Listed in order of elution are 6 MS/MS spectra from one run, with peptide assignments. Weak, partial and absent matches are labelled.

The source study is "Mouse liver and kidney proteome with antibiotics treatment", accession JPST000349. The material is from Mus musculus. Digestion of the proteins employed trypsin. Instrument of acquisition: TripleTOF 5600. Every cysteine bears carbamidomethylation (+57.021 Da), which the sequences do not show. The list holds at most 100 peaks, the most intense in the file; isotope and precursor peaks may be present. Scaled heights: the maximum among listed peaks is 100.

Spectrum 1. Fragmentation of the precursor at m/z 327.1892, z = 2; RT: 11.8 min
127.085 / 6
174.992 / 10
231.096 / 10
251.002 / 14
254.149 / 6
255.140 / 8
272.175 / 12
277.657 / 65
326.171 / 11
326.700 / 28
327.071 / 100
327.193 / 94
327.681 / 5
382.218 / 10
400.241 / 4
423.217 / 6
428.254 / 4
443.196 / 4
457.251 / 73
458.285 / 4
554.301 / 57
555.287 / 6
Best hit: VPGAGPR
Est. probability: 75%
Precursor neutral mass: 652.364 Da
Fragment ions:
* 254.149 = b3
* 255.140 = y2-NH3
* 272.175 = y2
* 277.657 = y6^2
* 382.218 = y4-H2O
* 457.251 = y5
* 554.301 = y6

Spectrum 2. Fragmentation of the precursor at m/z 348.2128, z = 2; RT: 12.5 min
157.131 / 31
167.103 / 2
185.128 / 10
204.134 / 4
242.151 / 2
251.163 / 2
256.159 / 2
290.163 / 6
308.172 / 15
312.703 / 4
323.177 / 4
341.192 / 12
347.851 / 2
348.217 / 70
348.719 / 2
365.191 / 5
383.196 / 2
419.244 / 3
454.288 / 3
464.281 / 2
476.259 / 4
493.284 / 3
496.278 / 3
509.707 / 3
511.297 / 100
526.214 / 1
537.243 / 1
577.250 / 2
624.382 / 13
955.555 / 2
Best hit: ALGLHGK
Est. probability: 80%
Precursor neutral mass: 694.411 Da
Fragment ions:
* 157.131 = a2
* 185.128 = b2
* 204.134 = y2
* 242.151 = b3
* 308.172 = internal GLH
* 341.192 = y3
* 365.191 = internal GLHG
* 511.297 = y5
* 624.382 = y6

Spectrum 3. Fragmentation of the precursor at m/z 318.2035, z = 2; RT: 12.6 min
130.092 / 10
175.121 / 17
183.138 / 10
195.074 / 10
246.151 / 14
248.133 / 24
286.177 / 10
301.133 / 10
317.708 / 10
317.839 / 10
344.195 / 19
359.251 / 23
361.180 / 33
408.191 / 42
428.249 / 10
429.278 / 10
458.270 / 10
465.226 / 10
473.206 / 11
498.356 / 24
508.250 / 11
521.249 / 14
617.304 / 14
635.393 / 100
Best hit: unknown
Precursor neutral mass: 634.392 Da

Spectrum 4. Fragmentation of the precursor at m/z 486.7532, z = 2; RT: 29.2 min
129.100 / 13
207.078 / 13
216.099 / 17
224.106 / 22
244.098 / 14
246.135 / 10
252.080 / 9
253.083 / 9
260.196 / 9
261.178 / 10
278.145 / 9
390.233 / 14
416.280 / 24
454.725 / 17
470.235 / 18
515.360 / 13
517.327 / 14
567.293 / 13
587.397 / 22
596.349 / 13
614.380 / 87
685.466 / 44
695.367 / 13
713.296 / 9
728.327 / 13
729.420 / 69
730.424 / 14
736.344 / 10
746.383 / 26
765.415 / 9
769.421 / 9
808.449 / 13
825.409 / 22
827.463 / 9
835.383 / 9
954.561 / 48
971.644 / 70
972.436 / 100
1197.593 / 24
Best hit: unknown
Precursor neutral mass: 971.492 Da

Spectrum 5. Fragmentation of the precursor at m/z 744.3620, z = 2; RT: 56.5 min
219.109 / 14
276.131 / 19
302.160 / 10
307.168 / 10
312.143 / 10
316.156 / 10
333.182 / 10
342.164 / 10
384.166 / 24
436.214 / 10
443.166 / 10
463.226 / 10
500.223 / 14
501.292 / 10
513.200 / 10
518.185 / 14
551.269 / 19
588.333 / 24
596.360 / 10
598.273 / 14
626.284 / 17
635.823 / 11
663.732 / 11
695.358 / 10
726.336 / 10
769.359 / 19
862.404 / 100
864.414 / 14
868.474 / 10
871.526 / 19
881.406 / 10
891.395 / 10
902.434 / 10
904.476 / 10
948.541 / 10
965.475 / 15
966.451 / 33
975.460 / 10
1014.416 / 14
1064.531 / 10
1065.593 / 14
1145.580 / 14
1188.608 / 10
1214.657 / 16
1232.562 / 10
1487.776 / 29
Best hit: none found
Precursor neutral mass: 1486.709 Da

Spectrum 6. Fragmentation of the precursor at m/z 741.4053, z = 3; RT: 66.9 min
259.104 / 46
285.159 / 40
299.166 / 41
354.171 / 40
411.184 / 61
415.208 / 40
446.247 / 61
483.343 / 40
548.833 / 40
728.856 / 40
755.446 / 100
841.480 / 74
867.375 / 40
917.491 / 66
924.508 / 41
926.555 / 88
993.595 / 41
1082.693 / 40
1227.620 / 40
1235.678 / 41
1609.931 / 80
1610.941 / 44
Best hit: unknown
Precursor neutral mass: 2221.194 Da